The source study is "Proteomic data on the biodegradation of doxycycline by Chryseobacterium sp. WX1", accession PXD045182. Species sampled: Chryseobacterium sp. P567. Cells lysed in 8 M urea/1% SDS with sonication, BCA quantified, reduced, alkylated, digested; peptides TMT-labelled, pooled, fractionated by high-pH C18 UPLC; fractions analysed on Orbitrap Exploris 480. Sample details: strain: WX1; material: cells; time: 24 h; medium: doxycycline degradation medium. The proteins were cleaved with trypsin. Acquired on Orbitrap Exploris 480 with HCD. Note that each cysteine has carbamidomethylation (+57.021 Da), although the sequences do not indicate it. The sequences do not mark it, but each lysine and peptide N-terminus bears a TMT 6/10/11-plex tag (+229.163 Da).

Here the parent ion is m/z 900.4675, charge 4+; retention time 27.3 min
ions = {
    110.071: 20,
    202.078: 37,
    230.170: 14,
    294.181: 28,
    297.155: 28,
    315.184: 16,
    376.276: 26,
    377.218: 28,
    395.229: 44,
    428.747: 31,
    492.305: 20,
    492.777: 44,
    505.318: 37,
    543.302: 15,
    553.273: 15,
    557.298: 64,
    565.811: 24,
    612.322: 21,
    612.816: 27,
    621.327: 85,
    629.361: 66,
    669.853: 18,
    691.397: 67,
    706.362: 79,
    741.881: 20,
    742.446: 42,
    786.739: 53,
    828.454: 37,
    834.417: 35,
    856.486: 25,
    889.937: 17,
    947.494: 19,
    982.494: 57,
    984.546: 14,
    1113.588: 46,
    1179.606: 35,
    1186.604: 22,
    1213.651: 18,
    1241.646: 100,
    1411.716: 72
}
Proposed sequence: VYHINQEQPPVTPAQGGAAPQGTEAHWEK (near certain)
Modifications: only the fixed ones
Formula: C155[13C]8H246N42[15N]2O48
Calculated monoisotopic mass: 3597.8370 Da
Bond coverage: 17 of 28
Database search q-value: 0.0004
Cleavage: one end was not made by the enzyme
Order not fixed by the main ion series: V1-Y2, P10-T12, P13-Q15, G16-A18, P20-Q21, G22-A25
What each peak is: [(376.28, "y1"), (505.32, "y2"), (691.40, "y3"), (828.45, "y4"), (1186.60, "y8"), (1411.72, "y10"), (706.36, "y10²⁺"), (741.88, "y11²⁺"), (834.42, "y14²⁺"), (982.49, "y17²⁺"), (1179.61, "y21²⁺"), (786.74, "y21³⁺"), (492.31, "b2"), (629.36, "b3"), (315.18, "b3²⁺"), (742.45, "b4"), (856.49, "b5"), (428.75, "b5²⁺"), (984.55, "b6"), (492.78, "b6²⁺"), (1113.59, "b7"), (557.30, "b7²⁺"), (1241.65, "b8"), (621.33, "b8²⁺"), (669.85, "b9²⁺"), (889.94, "y15-NH3²⁺"), (612.32, "b8-H2O²⁺"), (612.82, "b8-NH3²⁺"), (1213.65, "a8"), (294.18, "int(PPV)"), (297.16, "int(PAQ)"), (395.23, "int(PPVT)"), (110.07, "H immonium"), (230.17, "intact tag")]